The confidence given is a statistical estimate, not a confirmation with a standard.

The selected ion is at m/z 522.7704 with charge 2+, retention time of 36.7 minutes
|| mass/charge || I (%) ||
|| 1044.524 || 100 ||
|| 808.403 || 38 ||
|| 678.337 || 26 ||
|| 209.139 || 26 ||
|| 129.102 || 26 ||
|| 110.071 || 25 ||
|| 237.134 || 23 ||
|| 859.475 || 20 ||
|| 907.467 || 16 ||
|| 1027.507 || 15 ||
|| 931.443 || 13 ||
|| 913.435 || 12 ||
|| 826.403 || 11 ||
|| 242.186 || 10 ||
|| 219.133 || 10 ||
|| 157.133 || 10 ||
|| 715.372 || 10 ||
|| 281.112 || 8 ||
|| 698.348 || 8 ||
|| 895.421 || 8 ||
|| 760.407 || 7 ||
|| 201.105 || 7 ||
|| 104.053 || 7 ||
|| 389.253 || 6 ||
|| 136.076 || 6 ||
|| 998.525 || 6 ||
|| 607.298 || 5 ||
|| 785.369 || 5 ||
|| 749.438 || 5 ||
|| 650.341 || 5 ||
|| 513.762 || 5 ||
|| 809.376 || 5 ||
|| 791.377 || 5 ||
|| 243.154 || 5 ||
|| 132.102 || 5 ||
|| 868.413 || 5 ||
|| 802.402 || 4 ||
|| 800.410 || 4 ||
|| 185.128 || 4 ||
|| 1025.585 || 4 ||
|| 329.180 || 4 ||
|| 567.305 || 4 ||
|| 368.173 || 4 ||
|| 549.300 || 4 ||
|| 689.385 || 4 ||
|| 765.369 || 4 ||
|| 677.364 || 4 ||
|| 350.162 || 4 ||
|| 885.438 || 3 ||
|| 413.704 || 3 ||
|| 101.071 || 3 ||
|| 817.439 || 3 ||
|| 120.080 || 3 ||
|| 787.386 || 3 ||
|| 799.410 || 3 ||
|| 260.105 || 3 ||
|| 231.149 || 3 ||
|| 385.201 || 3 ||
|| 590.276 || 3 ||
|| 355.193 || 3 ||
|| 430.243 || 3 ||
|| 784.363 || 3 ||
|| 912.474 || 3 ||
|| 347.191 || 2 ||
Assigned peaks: parent 1044.524 | y7 808.403 | a2 209.139 | immonium H 110.071 | b2 237.134 | y8 907.467 | b8 913.435 | b7 826.403 | y2 219.133 | b6 698.348 | b8-H2O 895.421 | immonium M 104.053 | parent-H2O(2+) 513.762 | b7-NH3 809.376 | y7-NH3 791.377 | y1 132.102 | y3-H2O 329.180 | b5 567.305 | b3 368.173 | b5-H2O 549.300 | y6 677.364 | b3-H2O 350.162 | a8 885.438 | b7(2+) 413.704 | immonium Q 101.071 | y3 347.191
Best match: HVMKAMQSL (99%)
Modifications: none
Theoretical neutral mass: 1043.5256 Da
Precursor error: +0.6 ppm
Bond coverage: 7 of 8
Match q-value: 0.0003
Measured neutral mass: 1043.526 Da
Residues the ladder does not order: K4-A5

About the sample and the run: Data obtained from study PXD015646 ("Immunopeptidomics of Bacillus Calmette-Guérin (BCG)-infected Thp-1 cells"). Recorded for this sample: organism: Homo sapiens infected with Mycobacterium bovis BCG; strain: THP-1; material: macrophage-like cells (PMA-differentiated); treatment: infection with BCG-GFP; extract: HLA class I-bound peptides (W6/32 immunoprecipitation); fraction: pooled odd HPLC fractions. The samples were not digested with a protease. MS/MS acquired on Orbitrap Fusion Lumos.